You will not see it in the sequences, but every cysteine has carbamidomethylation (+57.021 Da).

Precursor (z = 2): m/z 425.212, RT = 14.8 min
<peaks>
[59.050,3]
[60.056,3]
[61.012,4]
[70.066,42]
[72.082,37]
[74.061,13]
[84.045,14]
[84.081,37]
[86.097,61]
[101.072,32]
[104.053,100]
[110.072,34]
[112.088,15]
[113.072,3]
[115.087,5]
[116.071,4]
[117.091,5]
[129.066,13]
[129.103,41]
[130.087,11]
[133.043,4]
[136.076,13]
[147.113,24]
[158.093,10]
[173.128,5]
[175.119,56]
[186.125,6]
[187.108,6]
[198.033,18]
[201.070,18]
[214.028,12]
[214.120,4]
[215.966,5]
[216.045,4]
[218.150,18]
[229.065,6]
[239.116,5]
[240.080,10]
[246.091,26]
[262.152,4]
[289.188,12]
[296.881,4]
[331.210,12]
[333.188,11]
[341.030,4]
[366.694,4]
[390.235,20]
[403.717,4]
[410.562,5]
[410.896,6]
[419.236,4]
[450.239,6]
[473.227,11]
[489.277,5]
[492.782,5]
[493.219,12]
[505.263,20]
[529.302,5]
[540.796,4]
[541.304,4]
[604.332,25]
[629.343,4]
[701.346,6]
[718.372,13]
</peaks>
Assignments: imm(V) at 72.082, imm(T) at 74.061, imm(K-NH3) at 84.081, imm(M) at 104.053, y1-H2O at 129.103, y1-NH3 at 130.087, y1 at 147.113, y4-NH3^2 at 187.108, y2 at 218.150, b2-NH3 at 229.065, b2 at 246.091, y3 at 289.188, y4 at 390.235, y5 at 505.263, y6 at 604.332, y7-NH3 at 701.346, y7 at 718.372
Putative peptide: MNVDTAAK
Posterior probability: 99%
Bonds covered: 7 of 7
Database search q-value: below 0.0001
Residues the ladder does not order: none

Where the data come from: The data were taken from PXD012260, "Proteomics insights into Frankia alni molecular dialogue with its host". The sample was prepared from Frankia alni ACN14a. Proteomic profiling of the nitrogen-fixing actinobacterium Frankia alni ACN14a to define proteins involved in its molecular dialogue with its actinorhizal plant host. The sample: strain: ACN14a. The proteins were cleaved with trypsin. Mass spectrometer: Q Exactive.